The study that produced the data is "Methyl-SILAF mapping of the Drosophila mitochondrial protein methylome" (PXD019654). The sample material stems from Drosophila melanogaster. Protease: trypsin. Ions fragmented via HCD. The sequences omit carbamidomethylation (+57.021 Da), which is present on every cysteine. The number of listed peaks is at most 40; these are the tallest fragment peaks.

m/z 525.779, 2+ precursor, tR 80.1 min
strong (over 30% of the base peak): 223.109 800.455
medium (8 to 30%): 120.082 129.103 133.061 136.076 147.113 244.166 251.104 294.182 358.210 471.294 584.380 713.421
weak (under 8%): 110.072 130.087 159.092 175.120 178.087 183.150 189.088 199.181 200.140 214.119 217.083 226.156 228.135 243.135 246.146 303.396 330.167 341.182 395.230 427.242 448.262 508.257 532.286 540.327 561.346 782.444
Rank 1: SYSELLNPK
Confidence in the match: firm, 99%
PTMs: none
Chemical formula: C47H75N11O16
Share of listed intensity explained: 75%
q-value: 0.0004
Neutral mass: 1049.543 Da
Order not shown by the fragments: S1-Y2
Peak identities: 129.103: y1-18; 130.087: y1-17; 136.076: imm. Y; 147.113: y1; 189.088: internal SE-28; 200.140: internal LN-28; 217.083: internal SE; 223.109: a2; 226.156: y2-18; 228.135: internal LN; 243.135: internal EL; 244.166: y2; 251.104: b2; 330.167: internal SEL; 341.182: y3-17; 358.210: y3; 471.294: y4; 584.380: y5; 713.421: y6; 782.444: y7-18; 800.455: y7